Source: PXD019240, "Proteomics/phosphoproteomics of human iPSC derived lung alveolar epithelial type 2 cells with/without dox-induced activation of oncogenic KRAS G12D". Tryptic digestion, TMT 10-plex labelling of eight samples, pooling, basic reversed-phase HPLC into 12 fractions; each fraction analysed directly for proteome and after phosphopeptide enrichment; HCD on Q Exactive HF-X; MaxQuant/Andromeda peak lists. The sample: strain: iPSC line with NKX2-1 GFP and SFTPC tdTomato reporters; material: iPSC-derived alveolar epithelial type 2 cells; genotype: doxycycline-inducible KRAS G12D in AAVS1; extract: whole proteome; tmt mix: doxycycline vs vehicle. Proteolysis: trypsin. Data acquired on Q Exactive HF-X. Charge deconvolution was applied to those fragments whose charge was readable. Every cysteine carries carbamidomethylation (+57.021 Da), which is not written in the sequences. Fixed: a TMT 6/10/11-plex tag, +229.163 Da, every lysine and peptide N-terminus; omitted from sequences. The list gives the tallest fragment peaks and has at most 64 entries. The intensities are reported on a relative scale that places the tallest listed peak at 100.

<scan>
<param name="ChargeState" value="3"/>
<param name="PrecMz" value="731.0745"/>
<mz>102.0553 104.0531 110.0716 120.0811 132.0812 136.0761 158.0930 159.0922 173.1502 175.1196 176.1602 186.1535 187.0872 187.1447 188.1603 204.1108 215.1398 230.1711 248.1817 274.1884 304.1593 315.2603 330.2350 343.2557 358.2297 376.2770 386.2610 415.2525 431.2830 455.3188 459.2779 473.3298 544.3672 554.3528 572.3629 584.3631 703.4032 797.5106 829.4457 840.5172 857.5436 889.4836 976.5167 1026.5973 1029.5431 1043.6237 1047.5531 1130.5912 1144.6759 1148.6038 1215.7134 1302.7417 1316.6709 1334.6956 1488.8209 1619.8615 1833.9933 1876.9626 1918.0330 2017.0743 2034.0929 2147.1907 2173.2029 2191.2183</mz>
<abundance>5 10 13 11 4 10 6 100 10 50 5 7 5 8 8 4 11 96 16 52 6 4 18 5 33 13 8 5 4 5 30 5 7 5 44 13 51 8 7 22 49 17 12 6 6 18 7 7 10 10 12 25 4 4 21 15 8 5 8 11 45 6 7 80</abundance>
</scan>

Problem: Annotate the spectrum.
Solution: {"y1 +R": 175.1196, "y2 +V": 274.1884, "y5 +PKE": 857.5436, "y6 +W": 1043.6237, "y7 +T": 1144.6759, "y8 +A": 1215.7134, "y9 +S": 1302.7417, "y10 +W": 1488.8209, "y11 +M": 1619.8615, "y13 +TL": 1833.9933, "b1 +Q": 358.2297, "b2 +T": 459.2779, "b3 +L": 572.3629, "b4 +M": 703.4032, "b5 +W": 889.4836, "b6 +S": 976.5167, "b7 +A": 1047.5531, "b8 +T": 1148.6038, "b12": 1918.0330, "y1-NH3": 158.0930, "y5-NH3": 840.5172, "y6-NH3": 1026.5973, "b3-H2O": 554.3528, "b7-H2O": 1029.5431, "b8-H2O": 1130.5912, "b9-H2O": 1316.6709, "a1": 330.2350, "a2": 431.2830, "a3": 544.3672, "prec": 2191.2183, "TL-CO internal": 187.1447, "TL internal": 215.1398, "PK internal": 455.3188, "PKE internal": 584.3631, "E immonium": 102.0553, "M immonium": 104.0531, "W immonium": 159.0922, "cleaved tag": 230.1711}

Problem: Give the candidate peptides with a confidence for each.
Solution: QTLMWSATWPKEVR
Est. probability: 99%

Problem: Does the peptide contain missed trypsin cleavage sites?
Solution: Missed after K11; count 1.

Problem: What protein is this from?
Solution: Probable ATP-dependent RNA helicase DDX5 (DDX5, P17844), residues 274 to 287 (shared; other genes: 1).

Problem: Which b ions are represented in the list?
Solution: b1, b2, b3, b4, b5, b6, b7, b8 and b12.